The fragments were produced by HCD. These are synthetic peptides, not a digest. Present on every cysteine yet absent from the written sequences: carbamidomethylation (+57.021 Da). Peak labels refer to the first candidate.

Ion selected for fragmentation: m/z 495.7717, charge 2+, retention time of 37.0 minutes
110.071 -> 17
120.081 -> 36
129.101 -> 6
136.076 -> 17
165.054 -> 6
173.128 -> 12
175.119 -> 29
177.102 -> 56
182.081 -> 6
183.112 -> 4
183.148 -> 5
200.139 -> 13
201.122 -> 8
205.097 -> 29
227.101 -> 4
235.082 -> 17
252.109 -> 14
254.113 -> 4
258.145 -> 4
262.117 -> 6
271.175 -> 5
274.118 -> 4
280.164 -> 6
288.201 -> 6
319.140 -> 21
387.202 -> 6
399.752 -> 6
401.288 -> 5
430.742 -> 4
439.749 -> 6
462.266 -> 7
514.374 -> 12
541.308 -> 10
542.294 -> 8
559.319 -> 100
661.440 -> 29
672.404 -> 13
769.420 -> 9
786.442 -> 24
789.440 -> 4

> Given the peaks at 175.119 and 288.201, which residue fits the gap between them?
The spacing of 113.082 matches leucine or isoleucine (L/I), whose residue mass is 113.084.

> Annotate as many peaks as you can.
immonium F: 120.081
int SI-CO: 173.128
y1: 175.119
a2: 177.102
int SI-H2O: 183.112
int SI: 201.122
b2: 205.097
int FN: 262.117
y2-NH3: 271.175
y5^2+: 280.164
y2: 288.201
b3: 319.140
y4: 462.266
y5-H2O: 541.308
y5-NH3: 542.294
y5: 559.319
y6: 672.404
y7-NH3: 769.420
y7: 786.442

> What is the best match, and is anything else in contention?
GFNLPSSIR
Confidence in the match: 0.99
Runners-up: none

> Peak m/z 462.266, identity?
At m/z 462.266 the ion is y4, which denotes the last 4 residues (SSIR), charge 1+.